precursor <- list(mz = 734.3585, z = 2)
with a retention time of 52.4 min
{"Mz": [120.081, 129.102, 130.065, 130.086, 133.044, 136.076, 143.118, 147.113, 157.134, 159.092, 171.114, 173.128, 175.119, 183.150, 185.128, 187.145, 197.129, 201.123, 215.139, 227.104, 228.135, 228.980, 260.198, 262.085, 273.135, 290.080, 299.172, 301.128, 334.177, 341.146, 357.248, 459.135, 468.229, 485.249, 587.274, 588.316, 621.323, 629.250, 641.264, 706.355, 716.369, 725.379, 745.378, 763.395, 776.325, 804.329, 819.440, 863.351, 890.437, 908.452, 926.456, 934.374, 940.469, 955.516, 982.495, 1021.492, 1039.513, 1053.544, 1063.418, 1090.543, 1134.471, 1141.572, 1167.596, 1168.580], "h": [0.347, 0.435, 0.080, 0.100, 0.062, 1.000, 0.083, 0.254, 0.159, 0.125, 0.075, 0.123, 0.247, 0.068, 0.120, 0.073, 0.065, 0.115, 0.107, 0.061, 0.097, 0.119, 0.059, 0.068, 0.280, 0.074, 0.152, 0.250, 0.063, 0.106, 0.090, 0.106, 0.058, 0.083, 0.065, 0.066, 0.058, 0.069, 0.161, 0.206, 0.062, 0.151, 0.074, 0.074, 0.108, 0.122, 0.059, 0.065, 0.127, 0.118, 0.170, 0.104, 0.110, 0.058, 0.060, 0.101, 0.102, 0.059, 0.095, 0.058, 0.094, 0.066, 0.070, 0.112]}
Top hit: NWNLSYETVDVK [highly likely]
PTMs: none; Formula: C66H98N16O22; Monoisotopic mass: 1466.7042 Da; Precursor error: -1.2 ppm; Matched intensity: 33%; Bond coverage: 4 of 11; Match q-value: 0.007; Order taken from the database: N1-W2, S5-V11
Peak identities: 136.076 -> imm. Y, 129.102 -> y1-18, 273.135 -> a2, 147.113 -> y1, 301.128 -> b2, 159.092 -> imm. W, 940.469 -> y8, 130.086 -> y1-17, 1167.596 -> y10, 1053.544 -> y9

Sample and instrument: The sample: organism: Metallosphaera javensis and Candidatus Micrarchaeota ARM-1; material: whole cells; treatment: co-culture with symbiont ARM-1. The proteins underwent trypsin digestion. Run on Orbitrap Exploris 480, fragmented with HCD.